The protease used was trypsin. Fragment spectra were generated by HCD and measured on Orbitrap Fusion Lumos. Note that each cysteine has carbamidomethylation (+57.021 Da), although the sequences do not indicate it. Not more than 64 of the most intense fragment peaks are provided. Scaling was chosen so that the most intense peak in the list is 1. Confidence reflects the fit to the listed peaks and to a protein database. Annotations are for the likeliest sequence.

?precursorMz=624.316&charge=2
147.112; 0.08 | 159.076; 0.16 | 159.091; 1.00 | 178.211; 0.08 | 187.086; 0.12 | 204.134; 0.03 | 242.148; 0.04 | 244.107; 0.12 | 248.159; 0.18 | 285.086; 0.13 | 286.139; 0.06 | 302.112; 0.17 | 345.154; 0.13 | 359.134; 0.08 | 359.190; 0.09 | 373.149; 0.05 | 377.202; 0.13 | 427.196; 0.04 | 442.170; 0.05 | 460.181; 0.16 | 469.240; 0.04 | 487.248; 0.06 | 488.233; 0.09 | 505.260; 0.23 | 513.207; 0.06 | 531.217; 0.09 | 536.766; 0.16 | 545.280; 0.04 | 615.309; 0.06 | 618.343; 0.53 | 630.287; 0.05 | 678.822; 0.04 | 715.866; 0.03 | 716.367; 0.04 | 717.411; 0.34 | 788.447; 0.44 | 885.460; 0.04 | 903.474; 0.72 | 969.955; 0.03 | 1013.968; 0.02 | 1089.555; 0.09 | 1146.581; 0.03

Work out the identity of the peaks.
147.11 y1, 159.08 b2, 159.09 imm. W, 242.15 internal LQ, 244.11 internal GW, 248.16 y2, 286.14 internal DAV, 302.11 internal WD, 345.15 b3, 359.13 internal GWD, 359.19 y3-H2O, 373.15 internal WDA, 377.20 y3, 442.17 b4-H2O, 460.18 b4, 487.25 y4-H2O, 488.23 y4-NH3, 505.26 y4, 513.21 b5-H2O, 531.22 b5, 536.77 y9-NH3²⁺, 545.28 y9²⁺, 615.31 precursor-H2O²⁺, 618.34 y5, 630.29 b6, 717.41 y6, 788.45 y7, 885.46 y8-H2O, 903.47 y8, 1089.56 y9, 1146.58 y10

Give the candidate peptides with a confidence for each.
1. TGWDAVLQETK [0.99]

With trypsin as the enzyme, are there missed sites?
The peptide contains none.